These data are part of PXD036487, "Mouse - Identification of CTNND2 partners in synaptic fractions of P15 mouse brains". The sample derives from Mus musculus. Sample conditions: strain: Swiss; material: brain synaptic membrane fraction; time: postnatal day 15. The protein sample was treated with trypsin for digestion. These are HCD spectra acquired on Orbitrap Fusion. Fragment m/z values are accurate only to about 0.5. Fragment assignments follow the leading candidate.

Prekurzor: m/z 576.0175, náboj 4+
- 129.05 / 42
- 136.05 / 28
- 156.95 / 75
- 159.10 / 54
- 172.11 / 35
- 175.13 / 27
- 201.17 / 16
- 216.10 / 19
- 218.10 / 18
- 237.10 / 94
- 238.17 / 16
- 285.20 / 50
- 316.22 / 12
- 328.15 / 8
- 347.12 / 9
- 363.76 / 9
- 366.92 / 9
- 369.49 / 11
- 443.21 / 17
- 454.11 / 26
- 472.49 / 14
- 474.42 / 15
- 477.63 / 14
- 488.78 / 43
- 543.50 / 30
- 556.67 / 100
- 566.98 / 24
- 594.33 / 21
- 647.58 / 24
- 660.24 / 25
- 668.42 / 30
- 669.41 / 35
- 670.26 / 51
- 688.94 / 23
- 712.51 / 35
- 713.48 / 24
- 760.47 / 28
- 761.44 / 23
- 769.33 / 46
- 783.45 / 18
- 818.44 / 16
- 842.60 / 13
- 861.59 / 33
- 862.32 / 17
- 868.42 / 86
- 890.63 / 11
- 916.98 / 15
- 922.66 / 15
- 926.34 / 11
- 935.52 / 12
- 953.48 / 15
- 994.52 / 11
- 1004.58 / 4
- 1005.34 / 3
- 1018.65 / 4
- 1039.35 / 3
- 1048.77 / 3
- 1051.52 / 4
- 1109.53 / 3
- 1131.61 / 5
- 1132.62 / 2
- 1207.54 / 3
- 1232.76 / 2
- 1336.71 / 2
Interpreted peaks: 175.13 [y1] | 443.21 [y3] | 347.12 [y5++] | 994.52 [y8] | 1131.61 [y9] | 488.78 [y13+++] | 926.34 [y17++] | 916.98 [y17-H2O++] | 237.10 [a2] | 156.95 [y2++ or y1-H2O] | 688.94 [y12++ or b13-H2O++] | 861.59 [y16++ or b16++] | 136.05 [Imm-Y] | 159.10 [Imm-W] | 1132.62 [y9 isotope]
Top candidate: TYWESNGSTGSHSITLHMHR, 99%
Monoisotopic mass: 2300.0393 Da; Precursor error: +0.7 ppm; Share of listed intensity explained: 30%; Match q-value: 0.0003; From protein: Cullin-9 (Cul9, Q80TT8); Organism: Mus musculus; Order not fixed by the main ion series: T1-W3, E4-G7, S8-S11, S13-T15, L16-H17, M18-H19